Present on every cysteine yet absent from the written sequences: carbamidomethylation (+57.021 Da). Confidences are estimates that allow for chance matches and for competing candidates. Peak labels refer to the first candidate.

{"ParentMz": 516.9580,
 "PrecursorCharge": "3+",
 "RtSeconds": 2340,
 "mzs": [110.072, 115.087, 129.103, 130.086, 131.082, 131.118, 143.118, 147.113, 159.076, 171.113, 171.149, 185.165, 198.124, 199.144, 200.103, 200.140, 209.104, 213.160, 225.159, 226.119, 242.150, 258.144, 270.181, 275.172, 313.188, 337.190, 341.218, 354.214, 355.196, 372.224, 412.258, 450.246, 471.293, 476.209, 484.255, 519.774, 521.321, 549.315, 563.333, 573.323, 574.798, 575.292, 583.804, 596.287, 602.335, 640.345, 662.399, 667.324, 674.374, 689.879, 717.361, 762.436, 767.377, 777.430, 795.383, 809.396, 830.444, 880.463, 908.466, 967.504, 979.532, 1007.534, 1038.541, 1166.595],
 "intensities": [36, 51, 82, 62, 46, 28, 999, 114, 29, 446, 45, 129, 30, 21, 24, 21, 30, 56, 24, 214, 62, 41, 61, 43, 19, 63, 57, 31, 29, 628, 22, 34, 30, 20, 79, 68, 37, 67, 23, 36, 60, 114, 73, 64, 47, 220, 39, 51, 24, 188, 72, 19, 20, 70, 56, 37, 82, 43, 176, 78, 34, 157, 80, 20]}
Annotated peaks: 143.118 [a2], 372.224 [y3], 171.113 [b2], 640.345 [y11++], 226.119 [int PQ], 689.879 [y12++], 185.165 [int VL-CO], 575.292 [y10-NH3++], 147.113 [y1], 129.103 [y1-H2O], 830.444 [y7], 1038.541 [y9], 484.255 [y8++], 967.504 [y8], 583.804 [y10++], 717.361 [y6], 519.774 [y9++], 242.150 [int LQ], 130.086 [y1-NH3], 270.181 [b3], 574.798 [y10-H2O++], 341.218 [int VLQ], 213.160 [int VL], 602.335 [y5], 171.149 [int VV-CO], 275.172 [y2], 258.144 [y2-NH3], 110.072 [imm(H)], 450.246 [int LQAH], 354.214 [y3-H2O], 198.124 [int PQ-CO], 471.293 [y4], 209.104 [int AH], 355.196 [y3-NH3], 200.103 [int QA], 412.258 [int VLQA], 199.144 [int VV], 1166.595 [y10], 313.188 [int LQA]
Candidate peptides:
1) AVVLQAHLDMVPQK (high)
Mods: none; Formula: C69H117N19O19S; Backbone bonds with an ion: 12 of 13; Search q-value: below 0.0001; Protein match: Cytosol non-specific dipeptidase (pepD, A0A6L9JLP9); Location: 70-83; Organism: Photorhabdus laumondii; Neutral mass: 1547.852 Da

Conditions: Sample species: Photorhabdus laumondii. Enzyme used for proteolysis: trypsin. Mass spectrometer: Q Exactive.